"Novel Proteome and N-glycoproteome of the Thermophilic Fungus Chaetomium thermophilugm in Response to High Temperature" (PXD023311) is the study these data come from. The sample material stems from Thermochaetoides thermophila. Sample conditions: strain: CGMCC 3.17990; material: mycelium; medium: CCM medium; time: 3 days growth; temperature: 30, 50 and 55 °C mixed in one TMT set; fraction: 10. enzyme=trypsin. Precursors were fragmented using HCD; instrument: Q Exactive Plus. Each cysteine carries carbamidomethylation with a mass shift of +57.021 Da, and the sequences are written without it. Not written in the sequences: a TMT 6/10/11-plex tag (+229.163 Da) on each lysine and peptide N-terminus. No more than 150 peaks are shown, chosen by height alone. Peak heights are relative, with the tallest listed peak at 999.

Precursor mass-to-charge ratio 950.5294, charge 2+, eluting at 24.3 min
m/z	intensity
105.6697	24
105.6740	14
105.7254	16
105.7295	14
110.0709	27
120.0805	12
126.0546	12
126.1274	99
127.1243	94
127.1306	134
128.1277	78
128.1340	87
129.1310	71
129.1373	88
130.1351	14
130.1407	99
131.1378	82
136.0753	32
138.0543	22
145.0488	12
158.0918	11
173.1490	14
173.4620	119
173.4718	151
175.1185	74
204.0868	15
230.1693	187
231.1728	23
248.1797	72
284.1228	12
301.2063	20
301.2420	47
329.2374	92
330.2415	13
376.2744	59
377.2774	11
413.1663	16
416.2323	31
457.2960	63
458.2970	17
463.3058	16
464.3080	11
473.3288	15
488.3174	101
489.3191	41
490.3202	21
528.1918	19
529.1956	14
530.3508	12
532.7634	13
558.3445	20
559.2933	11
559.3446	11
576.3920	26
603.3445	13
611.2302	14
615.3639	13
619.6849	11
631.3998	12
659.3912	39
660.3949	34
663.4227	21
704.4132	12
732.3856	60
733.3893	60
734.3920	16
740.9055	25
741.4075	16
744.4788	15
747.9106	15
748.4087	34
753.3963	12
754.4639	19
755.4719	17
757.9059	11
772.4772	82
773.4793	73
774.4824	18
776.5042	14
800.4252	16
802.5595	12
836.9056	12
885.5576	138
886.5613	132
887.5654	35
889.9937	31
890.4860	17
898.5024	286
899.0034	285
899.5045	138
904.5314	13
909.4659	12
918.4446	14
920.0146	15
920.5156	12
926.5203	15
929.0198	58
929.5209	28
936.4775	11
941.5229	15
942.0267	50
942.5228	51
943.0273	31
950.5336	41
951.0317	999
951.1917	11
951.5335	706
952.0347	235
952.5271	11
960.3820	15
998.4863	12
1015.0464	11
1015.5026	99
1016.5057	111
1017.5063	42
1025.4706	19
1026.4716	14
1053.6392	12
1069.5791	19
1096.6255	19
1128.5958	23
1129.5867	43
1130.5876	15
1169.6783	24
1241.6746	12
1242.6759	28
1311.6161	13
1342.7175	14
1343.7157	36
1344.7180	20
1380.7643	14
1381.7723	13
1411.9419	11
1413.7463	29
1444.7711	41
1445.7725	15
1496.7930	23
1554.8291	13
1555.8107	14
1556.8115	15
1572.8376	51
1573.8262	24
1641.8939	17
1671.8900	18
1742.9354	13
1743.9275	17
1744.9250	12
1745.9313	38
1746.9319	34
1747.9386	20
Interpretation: VQTTLLPADEDTIVR [99%]
Elemental formula: C80[13C]4H143N20[15N]O28
Monoisotopic mass: 1899.0516 Da
Precursor mass error: -3.9 ppm
Explained intensity: 36%
Protein: Uncharacterized protein (CTHT_0034310, G0S662)
Residues: 289-303
Organism: Chaetomium thermophilum
Order not fixed by the main ion series: T12-V14
Ions assigned: 126.1274 = tag reporter | 127.1243 = tag reporter | 127.1306 = tag reporter | 128.1277 = tag reporter | 128.1340 = tag reporter | 129.1310 = tag reporter | 129.1373 = tag reporter | 130.1351 = tag reporter | 130.1407 = tag reporter | 131.1378 = tag reporter | 158.0918 = y1-NH3+ | 175.1185 = y1+ | 230.1693 = whole tag | 231.1728 = whole tag isotope | 284.1228 = internal-PAD | 301.2420 = a1+ | 329.2374 = b1+ | 330.2415 = b1+ isotope | 413.1663 = internal-PADE | 457.2960 = b2+ | 458.2970 = b2+ isotope | 488.3174 = y4+ | 489.3191 = y4+ isotope | 490.3202 = y4+ 2nd isotope | 528.1918 = internal-PADED | 529.1956 = internal-PADED isotope | 530.3508 = a3+ | 558.3445 = b3+ | 559.3446 = b3+ isotope | 603.3445 = y5+ | 631.3998 = a4+ | 659.3912 = b4+ | 660.3949 = b4+ isotope | 732.3856 = y6+ | 744.4788 = a5+ | 754.4639 = b5-H2O+ | 755.4719 = b5-H2O+ isotope | 772.4772 = b5+ | 773.4793 = b5+ isotope | 774.4824 = b5+ 2nd isotope | 885.5576 = b6+ | 886.5613 = b6+ isotope | 887.5654 = b6+ 2nd isotope | 918.4446 = y8+ | 941.5229 = parent-H2O++ | 950.5336 = parent++ | 1015.5026 = y9+ | 1016.5057 = y9+ isotope | 1017.5063 = y9+ 2nd isotope | 1053.6392 = b8+ | 1128.5958 = y10+ | 1241.6746 = y11+ | 1342.7175 = y12+